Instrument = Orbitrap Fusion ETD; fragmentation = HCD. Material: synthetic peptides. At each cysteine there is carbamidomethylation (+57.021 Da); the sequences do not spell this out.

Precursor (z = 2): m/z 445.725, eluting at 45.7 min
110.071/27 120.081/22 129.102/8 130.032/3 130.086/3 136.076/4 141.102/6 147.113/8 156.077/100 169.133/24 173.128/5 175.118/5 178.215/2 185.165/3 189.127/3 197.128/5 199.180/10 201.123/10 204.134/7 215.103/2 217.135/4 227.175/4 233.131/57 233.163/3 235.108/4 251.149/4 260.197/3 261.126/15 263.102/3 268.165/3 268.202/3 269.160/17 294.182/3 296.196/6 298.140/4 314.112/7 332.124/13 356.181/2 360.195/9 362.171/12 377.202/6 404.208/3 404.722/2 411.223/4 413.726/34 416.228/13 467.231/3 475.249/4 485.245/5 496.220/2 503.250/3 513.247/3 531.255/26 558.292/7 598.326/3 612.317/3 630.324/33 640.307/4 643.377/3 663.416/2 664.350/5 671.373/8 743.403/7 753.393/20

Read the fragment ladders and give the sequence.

The precursor is at m/z 445.725, its charge is 2+, and its neutral mass is 889.435 Da.

y-ion ladder, read starting at the C-terminus, from H2O plus a proton (19.018):
y1 156.077: +137.059 = H
y2 269.160: +113.083 = L/I
y3 416.228: +147.068 = F
y4 531.255: +115.027 = D
y5 630.324: +99.069 = V
y6 743.403: +113.079 = L/I
Spacing between the final y ion and MH+: 147.04 = M(+15.99)

b-ion ladder, read starting at the N-terminus, from a single proton (1.007):
b2 261.126: +260.119 = a gap consistent with L/I + M(+15.99), or P + Y
b3 360.195: +99.069 = V

Matched peptide: M[+15.9949]LVDFLH. Calculated mass: 889.437 Da. The steps do not tell L from I, so the letters chosen there are not shown by the ladders.

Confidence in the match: confident
Fragment annotation: 110.071 (Imm-H), 120.081 (Imm-F), 156.077 (y1), 197.128 (b2-64), 215.103 (int. VD), 233.131 (a2), 235.108 (int. DF-28), 251.149 (y2-18), 261.126 (b2), 263.102 (int. DF), 269.160 (y2), 296.196 (b3-64), 360.195 (b3), 362.171 (int. VDF), 411.223 (b4-64), 413.726 (p-64^2+), 416.228 (y3), 475.249 (int. LVDF), 513.247 (y4-18), 531.255 (y4), 558.292 (b5-64), 612.317 (y5-18), 630.324 (y5), 671.373 (b6-64), 743.403 (y6)